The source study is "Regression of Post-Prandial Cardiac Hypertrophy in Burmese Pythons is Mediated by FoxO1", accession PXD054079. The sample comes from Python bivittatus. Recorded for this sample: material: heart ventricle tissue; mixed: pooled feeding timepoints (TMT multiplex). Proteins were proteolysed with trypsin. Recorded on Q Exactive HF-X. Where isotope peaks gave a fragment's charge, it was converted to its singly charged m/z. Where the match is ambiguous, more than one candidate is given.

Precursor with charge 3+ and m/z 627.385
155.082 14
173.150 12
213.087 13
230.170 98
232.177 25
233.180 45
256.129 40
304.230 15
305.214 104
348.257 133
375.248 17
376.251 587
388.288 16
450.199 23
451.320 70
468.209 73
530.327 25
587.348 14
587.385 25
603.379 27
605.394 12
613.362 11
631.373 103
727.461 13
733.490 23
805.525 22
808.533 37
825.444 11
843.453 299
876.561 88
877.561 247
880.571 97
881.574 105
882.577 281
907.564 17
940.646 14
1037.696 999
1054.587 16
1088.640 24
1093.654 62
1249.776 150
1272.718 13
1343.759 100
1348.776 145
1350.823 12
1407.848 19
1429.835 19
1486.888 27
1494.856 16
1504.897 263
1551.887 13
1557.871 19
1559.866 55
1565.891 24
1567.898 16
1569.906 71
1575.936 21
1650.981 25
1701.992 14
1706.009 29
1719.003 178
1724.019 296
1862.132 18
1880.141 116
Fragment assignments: 451.320 = y(1), 605.394 = y(3), 1037.696 = y(4), 1407.848 = y(8), 1504.897 = y(9), 376.251 = b(1), 843.453 = b(6), 1429.835 = b(9), 587.385 = y(3)-H2O, 603.379 = y(6)-H2O++, 1486.888 = y(9)-H2O, 825.444 = b(6)-H2O, 348.257 = a(1), 1880.141 = p, 155.082 = int(PG), 256.129 = int(P(ox)AA), 468.209 = int(PP(ox)AAD), 305.214 = cleaved tag
Hits:
* (tmtpro)-APP(ox)AADK(tmtpro)PGK(tmtpro) (prob. 0.40)
* (tmtpro)-AP(ox)PAADK(tmtpro)PGK(tmtpro) (prob. 0.05)
Precursor neutral mass: 1879.133 Da